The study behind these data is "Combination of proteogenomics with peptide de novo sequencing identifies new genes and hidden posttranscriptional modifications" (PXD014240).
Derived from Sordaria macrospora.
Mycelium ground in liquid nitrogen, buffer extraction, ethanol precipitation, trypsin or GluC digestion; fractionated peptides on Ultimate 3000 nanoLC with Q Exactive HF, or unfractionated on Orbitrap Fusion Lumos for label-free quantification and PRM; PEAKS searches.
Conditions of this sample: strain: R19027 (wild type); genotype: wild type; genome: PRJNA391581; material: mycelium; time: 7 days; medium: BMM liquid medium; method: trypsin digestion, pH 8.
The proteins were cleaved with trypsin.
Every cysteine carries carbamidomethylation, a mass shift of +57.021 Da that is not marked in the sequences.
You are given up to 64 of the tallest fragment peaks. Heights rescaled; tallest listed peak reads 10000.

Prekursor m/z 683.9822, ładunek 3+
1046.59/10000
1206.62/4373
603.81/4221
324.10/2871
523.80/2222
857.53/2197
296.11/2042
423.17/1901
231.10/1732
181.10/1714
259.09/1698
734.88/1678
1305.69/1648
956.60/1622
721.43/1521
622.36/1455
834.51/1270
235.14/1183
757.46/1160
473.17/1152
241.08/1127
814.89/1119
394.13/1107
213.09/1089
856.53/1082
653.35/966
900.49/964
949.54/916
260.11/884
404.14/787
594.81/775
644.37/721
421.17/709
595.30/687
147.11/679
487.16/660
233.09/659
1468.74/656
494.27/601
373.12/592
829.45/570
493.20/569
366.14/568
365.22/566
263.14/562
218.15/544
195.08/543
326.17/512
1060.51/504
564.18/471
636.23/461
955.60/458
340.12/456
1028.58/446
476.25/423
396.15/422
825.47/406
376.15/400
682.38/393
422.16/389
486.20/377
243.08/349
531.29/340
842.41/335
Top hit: EEYCYVCPDIVKEFAK (0.99)
Mods: only the fixed ones
Bonds covered: 13 of 15
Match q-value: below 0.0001
Protein: Actin-related protein 3 (SMACR_02441, A0A8S8ZND9)
Location: 251-266
Protein's organism: Sordaria macrospora
Neutral mass: 2048.925 Da
Residues the ladder does not order: K12-E13
Interpreted peaks: y1+ at 147.11; int. PD at 213.09; y2+ at 218.15; a2+ at 231.10; int. YV-CO at 235.14; b2-H2O+ at 241.08; b2+ at 259.09; int. VC at 260.11; int. YV at 263.14; int. YC-CO at 296.11; int. YC at 324.10; int. PDI at 326.17; y3+ at 365.22; int. CPD at 373.12; b3-H2O+ at 404.14; int. CYV at 423.17; y4-H2O+ at 476.25; int. CPDI at 486.20; int. YCY at 487.16; y9++ at 523.80; b4-H2O+ at 564.18; y10-H2O++ at 594.81; y10-NH3++ at 595.30; y10++ at 603.81; y5+ at 622.36; y11++ at 653.35; int. PDIVKE at 682.38; y6+ at 721.43; y12++ at 734.88; y13++ at 814.89; y7+ at 834.51; y8+ at 949.54; y9-H2O+ at 1028.58; y9+ at 1046.59; y10+ at 1206.62; y11+ at 1305.69; y12+ at 1468.74